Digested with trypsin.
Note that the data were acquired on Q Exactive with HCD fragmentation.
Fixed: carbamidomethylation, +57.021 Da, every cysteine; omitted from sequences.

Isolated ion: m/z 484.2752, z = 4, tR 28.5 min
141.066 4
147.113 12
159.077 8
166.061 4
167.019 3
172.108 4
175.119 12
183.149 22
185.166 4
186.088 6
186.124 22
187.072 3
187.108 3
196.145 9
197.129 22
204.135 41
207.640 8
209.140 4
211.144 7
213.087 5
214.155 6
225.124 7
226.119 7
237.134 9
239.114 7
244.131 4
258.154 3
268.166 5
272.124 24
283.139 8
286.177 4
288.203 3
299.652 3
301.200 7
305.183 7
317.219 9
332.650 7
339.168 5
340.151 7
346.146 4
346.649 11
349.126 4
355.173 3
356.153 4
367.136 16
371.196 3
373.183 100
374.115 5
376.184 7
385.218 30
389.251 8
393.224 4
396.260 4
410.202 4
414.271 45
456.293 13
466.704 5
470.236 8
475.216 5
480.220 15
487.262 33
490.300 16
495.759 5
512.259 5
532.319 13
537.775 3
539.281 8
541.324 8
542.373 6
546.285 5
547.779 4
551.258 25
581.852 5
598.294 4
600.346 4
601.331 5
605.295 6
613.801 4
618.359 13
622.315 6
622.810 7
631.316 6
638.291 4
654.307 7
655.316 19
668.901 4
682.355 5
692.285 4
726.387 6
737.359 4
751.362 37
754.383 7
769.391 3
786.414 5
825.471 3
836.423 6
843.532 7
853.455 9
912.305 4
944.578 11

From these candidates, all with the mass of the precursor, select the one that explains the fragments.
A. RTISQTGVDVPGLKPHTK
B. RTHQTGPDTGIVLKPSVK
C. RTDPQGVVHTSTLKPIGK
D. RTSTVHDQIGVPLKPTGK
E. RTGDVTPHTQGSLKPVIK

C

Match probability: 99%
Labelled peaks: y1 147.113, y2 204.135, y3 317.219, y4 414.271, y4^2+ 207.640, y8 843.532, y9 944.578, y10^2+ 541.324, y13^2+ 668.901, b2 258.154, b3 373.183, b4 470.236, b5 598.294, b5^2+ 299.652, b6 655.316, b7 754.383, b8 853.455, b9^2+ 495.759, b10^2+ 546.285, y2-H2O 186.124, y2-NH3 187.108, y4-H2O 396.260, y10-H2O^2+ 532.319, y11-H2O^2+ 581.852, b3-H2O 355.173, b3-NH3 356.153, b6-NH3 638.291, b7-NH3 737.359, b8-NH3 836.423, b10-NH3^2+ 537.775, b12-H2O^2+ 631.316, a7 726.387, int PIG 268.166, int PQG 283.139, int GVVH 393.224